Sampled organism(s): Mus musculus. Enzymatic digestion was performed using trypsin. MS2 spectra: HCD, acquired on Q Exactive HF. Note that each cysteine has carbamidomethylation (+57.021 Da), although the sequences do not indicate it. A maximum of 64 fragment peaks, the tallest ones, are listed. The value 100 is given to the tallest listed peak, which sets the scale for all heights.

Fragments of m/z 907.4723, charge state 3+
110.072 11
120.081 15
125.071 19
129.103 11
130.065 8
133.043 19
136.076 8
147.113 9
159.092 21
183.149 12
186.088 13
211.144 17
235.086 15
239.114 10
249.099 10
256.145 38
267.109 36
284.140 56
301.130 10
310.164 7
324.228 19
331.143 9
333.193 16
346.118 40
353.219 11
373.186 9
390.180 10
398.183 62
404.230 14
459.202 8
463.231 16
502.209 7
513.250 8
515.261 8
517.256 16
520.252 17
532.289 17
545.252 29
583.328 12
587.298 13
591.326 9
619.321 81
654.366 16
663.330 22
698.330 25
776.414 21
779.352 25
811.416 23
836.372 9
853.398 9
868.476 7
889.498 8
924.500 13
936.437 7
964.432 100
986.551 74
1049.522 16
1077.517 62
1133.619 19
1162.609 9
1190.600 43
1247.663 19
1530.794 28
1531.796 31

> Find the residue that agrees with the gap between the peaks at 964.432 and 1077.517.
A residue mass of 113.084, that of leucine or isoleucine (L/I), matches the observed gap of 113.085.

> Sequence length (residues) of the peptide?
23 residues.

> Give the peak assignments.
964.432,b9
619.321,b6
986.551,y8
1077.517,b10
398.183,internal PWN
284.140,internal PW
1190.600,b11
346.118,internal CGQ
256.145,internal PW-CO
267.109,b2
1531.796,y12 iso1
545.252,internal PWNF
1530.794,y12
779.352,b7
663.330,y5
159.092,Imm-W
776.414,y6
324.228,internal IIP
1133.619,y9
1247.663,y10
133.043,Imm-C(cam)
520.252,b5
532.289,y4
211.144,internal IP
654.366,internal PLLMQA
1049.522,a10
463.231,b4
333.193,y2
120.081,Imm-F
404.230,y3
186.088,internal GQ
183.149,internal IP-CO
583.328,internal PLLMQ
110.072,Imm-H
129.103,y1-H2O
353.219,internal PVGV
239.114,a2
249.099,b2-H2O
301.130,internal WN
390.180,b7++
591.326,a6
836.372,b8
1162.609,a11
331.143,internal MQA
147.113,y1
459.202,internal CGQI
515.261,y4-NH3
889.498,y7
513.250,internal PVGVC
310.164,b6++
936.437,a9

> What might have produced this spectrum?
HEPVGVCGQIIPWNFPLLMQAWK [secure]